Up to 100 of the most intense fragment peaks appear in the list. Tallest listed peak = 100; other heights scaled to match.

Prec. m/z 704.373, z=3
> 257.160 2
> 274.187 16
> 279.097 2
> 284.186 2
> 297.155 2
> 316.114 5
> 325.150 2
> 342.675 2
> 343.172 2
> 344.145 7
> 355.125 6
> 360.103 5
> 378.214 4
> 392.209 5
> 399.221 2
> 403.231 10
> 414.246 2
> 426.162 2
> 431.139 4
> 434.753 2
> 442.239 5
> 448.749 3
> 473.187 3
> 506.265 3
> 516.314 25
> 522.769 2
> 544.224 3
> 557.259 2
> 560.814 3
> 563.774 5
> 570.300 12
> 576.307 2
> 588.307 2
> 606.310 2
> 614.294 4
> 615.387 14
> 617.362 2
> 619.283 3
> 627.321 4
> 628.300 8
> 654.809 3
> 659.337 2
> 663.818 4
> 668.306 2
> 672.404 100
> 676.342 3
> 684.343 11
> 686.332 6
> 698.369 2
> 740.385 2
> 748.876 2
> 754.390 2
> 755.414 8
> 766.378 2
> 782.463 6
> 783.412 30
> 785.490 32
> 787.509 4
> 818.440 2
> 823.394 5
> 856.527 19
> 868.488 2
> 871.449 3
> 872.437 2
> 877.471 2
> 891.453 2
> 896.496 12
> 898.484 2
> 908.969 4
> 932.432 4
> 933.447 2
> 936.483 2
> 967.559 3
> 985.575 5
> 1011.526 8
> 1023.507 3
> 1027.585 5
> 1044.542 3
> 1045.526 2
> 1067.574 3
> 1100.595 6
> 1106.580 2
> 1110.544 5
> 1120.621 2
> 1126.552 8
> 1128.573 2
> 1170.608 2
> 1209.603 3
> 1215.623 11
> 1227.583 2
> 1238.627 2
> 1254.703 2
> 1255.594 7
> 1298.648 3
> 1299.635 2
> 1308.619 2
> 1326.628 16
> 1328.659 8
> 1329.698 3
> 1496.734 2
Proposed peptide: GREVQGGVLDDEALGVIEVR
How sure: secure
Modifications: none; Chemical formula: C89H151N27O32; Theoretical neutral mass: 2110.1018 Da; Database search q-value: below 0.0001; Protein: D-alanine--D-alanine ligase (ddl, A0A7Y4MR59); Protein's organism: Myxococcus xanthus; Measured neutral mass: 2110.097 Da; Order not shown by the fragments: G1-E3, V19-R20
Peak assignments: 672.404 y6, 785.490 y7, 783.412 b8, 516.314 y4, 856.527 y8, 274.187 y2, 1326.628 b13, 615.387 y5, 896.496 b9, 570.300 b5, 684.343 b7, 1215.623 y11, 403.231 y3, 1011.526 b10, 628.300 b12++, 1126.552 b11, 755.414 a8, 344.145 int LDD, 1255.594 b12, 1100.595 y10, 360.103 int DDE, 563.774 b11++, 985.575 y9, 442.239 b4, 392.209 b8++, 316.114 int DEA, 663.818 b13++, 431.139 int DDEA, 627.321 b6, 654.809 b13-H2O++, 506.265 b10++, 448.749 b9++, 967.559 y9-H2O, 473.187 int LDDE, 698.369 precursor-H2O+++, 343.172 b3, 399.221 int GVIE, 342.675 b7++, 766.378 b8-NH3, 748.876 b15++, 1308.619 b13-H2O, 1496.734 b15, 257.160 y2-NH3, 414.246 a4

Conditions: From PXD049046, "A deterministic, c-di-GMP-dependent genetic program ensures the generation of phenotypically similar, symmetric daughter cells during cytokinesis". The sample was obtained from Myxococcus xanthus. Recorded for this sample: material: cells; treatment: biotin 100 µM and cephalexin 35 µg/ml; time: 4 h; medium: 1% CTT liquid medium; extract: streptavidin enrichment of biotinylated proteins, on-bead tryptic digest. Digestion protease: trypsin. Acquired on Orbitrap Exploris 480 with HCD.